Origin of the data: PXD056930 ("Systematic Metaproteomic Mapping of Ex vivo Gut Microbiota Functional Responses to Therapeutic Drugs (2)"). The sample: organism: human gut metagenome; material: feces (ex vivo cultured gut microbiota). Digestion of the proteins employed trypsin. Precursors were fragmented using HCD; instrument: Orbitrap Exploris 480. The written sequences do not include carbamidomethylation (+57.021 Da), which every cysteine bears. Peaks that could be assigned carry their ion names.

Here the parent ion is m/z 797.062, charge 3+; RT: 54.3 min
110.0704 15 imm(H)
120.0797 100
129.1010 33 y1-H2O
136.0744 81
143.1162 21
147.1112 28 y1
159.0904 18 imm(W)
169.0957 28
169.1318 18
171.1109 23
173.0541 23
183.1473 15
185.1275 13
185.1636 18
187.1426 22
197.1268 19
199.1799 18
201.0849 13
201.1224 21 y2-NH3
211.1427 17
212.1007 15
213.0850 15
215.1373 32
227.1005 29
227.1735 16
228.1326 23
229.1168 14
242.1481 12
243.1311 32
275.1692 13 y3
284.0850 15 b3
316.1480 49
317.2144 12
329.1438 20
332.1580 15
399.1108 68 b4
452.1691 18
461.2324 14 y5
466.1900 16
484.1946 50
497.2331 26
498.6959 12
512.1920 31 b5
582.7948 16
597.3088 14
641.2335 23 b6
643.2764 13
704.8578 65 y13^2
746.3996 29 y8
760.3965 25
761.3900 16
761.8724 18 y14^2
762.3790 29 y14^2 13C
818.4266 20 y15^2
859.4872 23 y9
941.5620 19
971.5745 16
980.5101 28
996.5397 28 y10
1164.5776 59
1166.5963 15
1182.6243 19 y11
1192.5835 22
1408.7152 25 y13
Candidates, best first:
#1 [Gln->pyro-Glu]-QGDDIEILNPEWHIATLGEGAK (confident)
PTMs: cyclisation to pyroglutamate on the N-terminus; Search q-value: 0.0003; Precursor neutral mass: 2388.164 Da